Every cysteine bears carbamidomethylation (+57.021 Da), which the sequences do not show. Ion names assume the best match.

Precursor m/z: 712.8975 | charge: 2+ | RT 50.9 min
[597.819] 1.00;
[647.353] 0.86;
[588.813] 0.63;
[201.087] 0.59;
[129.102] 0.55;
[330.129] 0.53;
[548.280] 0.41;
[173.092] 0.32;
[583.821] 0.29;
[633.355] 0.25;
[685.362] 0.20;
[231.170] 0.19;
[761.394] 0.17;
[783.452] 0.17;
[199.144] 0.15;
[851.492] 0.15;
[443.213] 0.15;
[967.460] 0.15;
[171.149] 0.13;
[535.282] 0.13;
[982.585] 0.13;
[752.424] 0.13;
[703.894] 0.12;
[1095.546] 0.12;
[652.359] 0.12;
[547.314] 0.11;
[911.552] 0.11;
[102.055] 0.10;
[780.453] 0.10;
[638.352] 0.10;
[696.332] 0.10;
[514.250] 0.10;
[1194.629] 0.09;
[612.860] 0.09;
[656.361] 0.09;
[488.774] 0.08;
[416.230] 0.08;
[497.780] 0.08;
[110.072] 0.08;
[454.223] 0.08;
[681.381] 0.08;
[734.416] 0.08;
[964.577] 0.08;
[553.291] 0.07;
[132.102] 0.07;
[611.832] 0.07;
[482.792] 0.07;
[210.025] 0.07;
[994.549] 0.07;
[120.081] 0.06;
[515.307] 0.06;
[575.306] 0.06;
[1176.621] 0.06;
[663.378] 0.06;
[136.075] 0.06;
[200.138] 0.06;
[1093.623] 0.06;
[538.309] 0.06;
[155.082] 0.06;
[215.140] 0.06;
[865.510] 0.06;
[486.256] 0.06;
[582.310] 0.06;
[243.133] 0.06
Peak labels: 132.102 y1 | 231.170 y2 | 783.452 y7 | 911.552 y8 | 982.585 y9 | 612.860 y11^2 | 201.087 b2 | 330.129 b3 | 443.213 b4 | 514.250 b5 | 967.460 b9 | 548.280 b10^2 | 1194.629 b11 | 597.819 b11^2 | 647.353 b12^2 | 761.394 b7-H2O | 1176.621 b11-H2O | 588.813 b11-H2O^2 | 638.352 b12-H2O^2 | 173.092 a2 | 486.256 a5 | 703.894 precursor-H2O^2 | 171.149 VV-CO internal | 199.144 VV internal | 200.138 AK internal | 215.140 EL-CO internal | 243.133 EL internal | 416.230 GMKV internal | 454.223 KHGM internal | 102.055 E immonium | 110.072 H immonium
Peptide: AEELAKHGMKVVL (0.99)
Mods: none
Chemical formula: C63H109N17O18S
Theoretical neutral mass: 1423.7857 Da
Mass error: -3.7 ppm
Matched intensity: 65%
Bonds covered: 9 of 12
Protein: Very-long-chain 3-oxoacyl-CoA reductase (HSD17B12, Q53GQ0)
Location: 67-79
Precursor neutral mass: 1423.780 Da
Order taken from the database: A1-E2, H7-M9

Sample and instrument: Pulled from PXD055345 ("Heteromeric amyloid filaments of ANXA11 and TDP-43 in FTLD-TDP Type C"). The sample derives from Homo sapiens. The peptides result from digestion with chymotrypsin. Tandem mass spectra were obtained on Q Exactive Plus by means of HCD fragmentation.